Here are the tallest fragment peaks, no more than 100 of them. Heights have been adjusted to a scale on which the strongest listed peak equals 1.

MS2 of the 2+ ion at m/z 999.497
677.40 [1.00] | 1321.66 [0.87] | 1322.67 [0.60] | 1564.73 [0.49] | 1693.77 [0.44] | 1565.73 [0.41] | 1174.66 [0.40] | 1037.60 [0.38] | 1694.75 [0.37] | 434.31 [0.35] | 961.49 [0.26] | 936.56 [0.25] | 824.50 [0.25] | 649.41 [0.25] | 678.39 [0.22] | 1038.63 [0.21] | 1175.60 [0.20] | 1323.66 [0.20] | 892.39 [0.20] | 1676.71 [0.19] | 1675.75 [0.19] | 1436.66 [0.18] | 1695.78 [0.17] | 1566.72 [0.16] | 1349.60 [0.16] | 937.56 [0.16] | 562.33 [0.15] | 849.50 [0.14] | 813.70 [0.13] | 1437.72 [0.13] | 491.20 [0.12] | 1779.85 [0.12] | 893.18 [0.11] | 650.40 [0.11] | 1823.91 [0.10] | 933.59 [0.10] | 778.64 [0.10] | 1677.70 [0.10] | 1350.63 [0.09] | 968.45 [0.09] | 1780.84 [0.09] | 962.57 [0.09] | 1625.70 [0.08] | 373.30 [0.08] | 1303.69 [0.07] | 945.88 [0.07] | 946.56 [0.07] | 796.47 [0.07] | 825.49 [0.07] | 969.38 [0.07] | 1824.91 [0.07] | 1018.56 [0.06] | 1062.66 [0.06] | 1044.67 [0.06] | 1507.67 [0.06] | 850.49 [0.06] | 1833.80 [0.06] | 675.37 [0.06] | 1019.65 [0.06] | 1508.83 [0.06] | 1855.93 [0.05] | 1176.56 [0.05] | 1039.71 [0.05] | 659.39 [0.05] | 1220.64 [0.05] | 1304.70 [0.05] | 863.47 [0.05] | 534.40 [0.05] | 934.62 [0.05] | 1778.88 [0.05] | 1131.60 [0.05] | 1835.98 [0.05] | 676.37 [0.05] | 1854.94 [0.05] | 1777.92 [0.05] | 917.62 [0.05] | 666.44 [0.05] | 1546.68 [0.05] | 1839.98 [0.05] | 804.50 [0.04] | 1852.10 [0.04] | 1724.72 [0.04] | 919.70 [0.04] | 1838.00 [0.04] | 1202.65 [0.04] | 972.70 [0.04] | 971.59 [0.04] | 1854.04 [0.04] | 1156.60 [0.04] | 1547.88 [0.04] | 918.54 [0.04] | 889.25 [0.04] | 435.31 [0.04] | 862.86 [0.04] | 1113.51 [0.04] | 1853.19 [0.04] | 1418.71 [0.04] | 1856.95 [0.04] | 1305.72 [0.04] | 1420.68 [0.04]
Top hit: [iTRAQ8plex]-EGADFHTSAEFEVVR - secure, 99%
Molecular formula: C81[13C]7H132N23[15N]O29 | Monoisotopic mass: 1996.9797 Da | Bond coverage: 13 of 14 | From protein: Beta-centractin (Actr1b, B2RYJ7) | Position in protein: 201-215
What each peak is: 373.30 is y3 | 434.31 is b1 | 435.31 is b1 iso1 | 491.20 is b2 | 534.40 is a3 | 562.33 is b3 | 649.41 is y5 | 650.40 is y5 iso1 | 659.39 is b4-H2O | 677.40 is b4 | 678.39 is b4 iso1 | 778.64 is y6 | 796.47 is a5 | 813.70 is b12 2+ | 824.50 is b5 | 825.49 is b5 iso1 | 849.50 is y7 | 850.49 is y7 iso1 | 933.59 is a6 | 936.56 is y8 | 937.56 is y8 iso1 | 961.49 is b6 | 962.57 is b6 iso1 | 1037.60 is y9 | 1038.63 is y9 iso1 | 1044.67 is b7-H2O | 1062.66 is b7 | 1131.60 is b8-H2O | 1156.60 is y10-H2O | 1174.66 is y10 | 1175.60 is y10 iso1 | 1202.65 is b9-H2O | 1220.64 is b9 | 1303.69 is y11-H2O | 1321.66 is y11 | 1322.67 is y11 iso1 | 1349.60 is b10 | 1350.63 is b10 iso1 | 1418.71 is y12-H2O | 1436.66 is y12 | 1437.72 is y12 iso1 | 1507.67 is y13 | 1508.83 is y13 iso1 | 1546.68 is y14-H2O | 1564.73 is y14 | 1565.73 is y14 iso1 | 1625.70 is b12 | 1724.72 is b13 | 1823.91 is b14 | 1824.91 is b14 iso1

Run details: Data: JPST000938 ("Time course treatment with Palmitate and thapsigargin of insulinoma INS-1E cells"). Species sampled: Rattus rattus. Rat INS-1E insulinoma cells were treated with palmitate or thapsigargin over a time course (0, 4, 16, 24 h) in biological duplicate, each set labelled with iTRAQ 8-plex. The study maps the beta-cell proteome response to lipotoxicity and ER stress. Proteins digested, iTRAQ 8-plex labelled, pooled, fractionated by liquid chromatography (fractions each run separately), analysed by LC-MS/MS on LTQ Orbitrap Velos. The sample: material: INS-1E insulinoma cells; strain: INS-1E. enzyme=trypsin. Acquired on LTQ Orbitrap Velos with CID. Low-resolution MS/MS; allow 0.5 m/z on fragment masses.